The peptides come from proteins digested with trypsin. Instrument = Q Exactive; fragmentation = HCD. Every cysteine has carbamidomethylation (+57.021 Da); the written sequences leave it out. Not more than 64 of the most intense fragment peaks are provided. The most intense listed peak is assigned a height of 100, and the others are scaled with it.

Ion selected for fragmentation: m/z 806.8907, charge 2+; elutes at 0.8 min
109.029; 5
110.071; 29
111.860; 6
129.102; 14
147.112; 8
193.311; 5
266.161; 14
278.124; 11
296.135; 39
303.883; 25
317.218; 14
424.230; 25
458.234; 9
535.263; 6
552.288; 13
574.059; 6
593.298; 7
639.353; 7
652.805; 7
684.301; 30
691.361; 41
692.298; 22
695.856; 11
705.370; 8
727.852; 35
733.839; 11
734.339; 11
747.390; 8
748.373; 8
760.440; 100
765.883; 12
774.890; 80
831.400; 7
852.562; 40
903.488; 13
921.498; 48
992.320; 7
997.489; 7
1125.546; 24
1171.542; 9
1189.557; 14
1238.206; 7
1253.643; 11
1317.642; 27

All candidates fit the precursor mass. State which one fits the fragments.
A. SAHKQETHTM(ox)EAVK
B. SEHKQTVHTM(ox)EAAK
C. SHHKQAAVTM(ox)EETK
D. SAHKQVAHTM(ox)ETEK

SAHKQETHTM(ox)EAVK, labeled A. Per candidate, the matched b and y ions number 12 for A, 2 for B, 2 for C and 8 for D.

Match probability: 0.99
What each peak is:
147.112: y(1)
317.218: y(3)
593.298: y(5)
831.400: y(7)
1189.557: y(10)
1317.642: y(11)
727.852: y(12)^2
296.135: b(3)
424.230: b(4)
552.288: b(5)
684.301: b(12)^2
733.839: b(13)^2
129.102: y(1)-H2O
997.489: y(9)-CH4SO
1125.546: y(10)-CH4SO
1171.542: y(10)-H2O
1253.643: y(11)-CH4SO
695.856: y(12)-CH4SO^2
278.124: b(3)-H2O
535.263: b(5)-NH3
774.890: parent-CH4SO^2
110.071: imm. H
734.339: b(13)^2 M+1